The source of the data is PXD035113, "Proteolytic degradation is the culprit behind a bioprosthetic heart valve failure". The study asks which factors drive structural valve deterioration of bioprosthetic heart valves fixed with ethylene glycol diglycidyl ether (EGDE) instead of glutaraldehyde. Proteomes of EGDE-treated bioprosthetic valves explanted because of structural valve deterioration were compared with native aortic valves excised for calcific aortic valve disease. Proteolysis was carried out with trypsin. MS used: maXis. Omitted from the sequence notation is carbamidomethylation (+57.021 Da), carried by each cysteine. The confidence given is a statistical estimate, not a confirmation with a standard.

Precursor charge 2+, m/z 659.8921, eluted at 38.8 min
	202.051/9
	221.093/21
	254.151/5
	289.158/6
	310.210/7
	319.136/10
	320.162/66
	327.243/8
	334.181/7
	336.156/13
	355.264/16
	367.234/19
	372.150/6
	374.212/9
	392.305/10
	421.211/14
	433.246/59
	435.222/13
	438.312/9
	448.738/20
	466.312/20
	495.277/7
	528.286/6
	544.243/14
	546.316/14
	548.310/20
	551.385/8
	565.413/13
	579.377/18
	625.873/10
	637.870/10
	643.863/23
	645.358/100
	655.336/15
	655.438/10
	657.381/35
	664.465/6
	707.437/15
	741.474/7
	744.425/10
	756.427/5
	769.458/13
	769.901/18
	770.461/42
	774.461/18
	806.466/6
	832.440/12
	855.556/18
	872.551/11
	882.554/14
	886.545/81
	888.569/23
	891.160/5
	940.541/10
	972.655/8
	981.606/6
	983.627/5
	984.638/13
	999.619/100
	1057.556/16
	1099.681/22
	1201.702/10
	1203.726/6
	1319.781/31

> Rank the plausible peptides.
GYVIIKPLVW[Dioxidation]V [fairly confident, 90%]

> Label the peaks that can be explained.
645.358 (y5), 999.619 (y8), 886.545 (y7), 320.162 (b3), 433.246 (b4), 221.093 (b2), 548.310 (y4), 435.222 (y3), 336.156 (y2), 1201.702 (b10), 438.312 (KPLV internal), 528.286 (PLVW[Dioxidation] internal), 983.627 (b9), 756.427 (y6-NH3)